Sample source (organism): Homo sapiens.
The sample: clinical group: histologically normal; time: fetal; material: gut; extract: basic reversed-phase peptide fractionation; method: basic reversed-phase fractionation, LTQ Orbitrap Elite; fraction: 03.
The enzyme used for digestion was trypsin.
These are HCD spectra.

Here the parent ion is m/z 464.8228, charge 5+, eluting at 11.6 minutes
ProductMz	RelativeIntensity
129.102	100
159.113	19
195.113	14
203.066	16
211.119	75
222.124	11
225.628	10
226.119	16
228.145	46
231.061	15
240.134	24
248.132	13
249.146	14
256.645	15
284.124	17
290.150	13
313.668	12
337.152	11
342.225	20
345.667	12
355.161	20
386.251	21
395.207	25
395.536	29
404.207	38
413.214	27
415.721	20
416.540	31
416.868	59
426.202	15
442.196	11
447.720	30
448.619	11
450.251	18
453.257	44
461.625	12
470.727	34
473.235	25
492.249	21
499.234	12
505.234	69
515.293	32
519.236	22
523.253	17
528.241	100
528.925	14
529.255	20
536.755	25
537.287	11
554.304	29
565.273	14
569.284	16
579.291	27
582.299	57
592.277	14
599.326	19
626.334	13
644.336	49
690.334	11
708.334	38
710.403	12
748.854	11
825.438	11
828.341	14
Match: ARPQEKDDDQKDSVEEM(+15.99)RK, confident
Calculated mass: 2319.0761 Da | Error: +0.7 ppm | Explained intensity: 67% | Backbone bonds with an ion: 14 of 18 | From protein: Probable ATP-dependent RNA helicase DHX37 (DHX37, Q8IY37) | Location: 498-516 | Protein's organism: Homo sapiens | Observed mass: 2319.078 Da | Residues whose order the peaks leave open: A1-R2, P3-Q4, M17-K19
What each peak is:
  129.102 y1-H2O
  203.066 internal-DS
  211.119 b2-NH3
  225.628 y3 2+
  226.119 internal-PQ
  228.145 b2
  231.061 internal-DD
  290.150 y4 2+
  337.152 internal-PQE-H2O
  345.667 y5-H2O 2+
  355.161 internal-PQE
  386.251 y3-CH4SO
  404.207 y6 2+
  413.214 b7 2+
  415.721 y7-CH4SO 2+
  447.720 y7 2+
  450.251 y3
  453.257 b4
  470.727 b8 2+
  473.235 y8-CH4SO 2+
  499.234 y12 3+
  505.234 y8 2+
  515.293 y4-CH4SO
  519.236 b9-H2O 2+
  528.241 b9 2+
  537.287 y9-CH4SO 2+
  554.304 a5
  565.273 b5-NH3
  569.284 y9 2+
  579.291 y4
  582.299 b5
  592.277 b10 2+
  644.336 y5-CH4SO
  708.334 y5
  710.403 b6